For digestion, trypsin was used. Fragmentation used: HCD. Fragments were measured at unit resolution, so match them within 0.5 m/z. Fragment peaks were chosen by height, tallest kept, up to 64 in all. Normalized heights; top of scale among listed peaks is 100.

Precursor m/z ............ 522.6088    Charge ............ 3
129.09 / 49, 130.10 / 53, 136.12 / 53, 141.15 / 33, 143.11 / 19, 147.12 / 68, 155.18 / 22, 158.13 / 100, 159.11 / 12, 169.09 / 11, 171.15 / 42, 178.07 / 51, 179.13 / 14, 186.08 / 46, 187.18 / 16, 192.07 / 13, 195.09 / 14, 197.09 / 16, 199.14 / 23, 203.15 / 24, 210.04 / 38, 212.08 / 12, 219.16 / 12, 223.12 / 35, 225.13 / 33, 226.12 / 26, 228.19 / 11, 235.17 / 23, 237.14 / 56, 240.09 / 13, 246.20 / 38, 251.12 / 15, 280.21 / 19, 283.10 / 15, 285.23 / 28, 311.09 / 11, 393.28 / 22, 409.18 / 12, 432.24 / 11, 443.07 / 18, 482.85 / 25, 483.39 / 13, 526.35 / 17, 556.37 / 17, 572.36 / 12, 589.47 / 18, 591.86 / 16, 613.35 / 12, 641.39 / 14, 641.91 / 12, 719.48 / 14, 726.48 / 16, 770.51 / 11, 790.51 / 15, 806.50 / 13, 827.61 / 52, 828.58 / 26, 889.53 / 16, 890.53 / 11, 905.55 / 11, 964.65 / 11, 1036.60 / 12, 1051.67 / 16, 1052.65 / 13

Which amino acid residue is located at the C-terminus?
That is lysine (K).

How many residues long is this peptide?
14 amino acid residues.

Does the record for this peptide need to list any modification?
Negative.

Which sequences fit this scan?
- NAVVMSHGTLYFVK [99%]

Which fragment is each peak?
129.09 y1-18, 130.10 y1-17, 136.12 Y immonium, 147.12 y1, 158.13 a2, 169.09 b2-17, 186.08 b2, 228.19 y2-18, 246.20 y2, 285.23 b3, 393.28 y3, 482.85 y8^2, 526.35 y9^2, 556.37 y4, 591.86 y10^2, 641.39 y11^2, 726.48 y13^2, 770.51 y6, 827.61 y7, 828.58 y7+i, 964.65 y8, 1051.67 y9, 1052.65 y9+i

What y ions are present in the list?
y1, y2, y3, y4, y6, y7, y8, y9, y10, y11 and y13.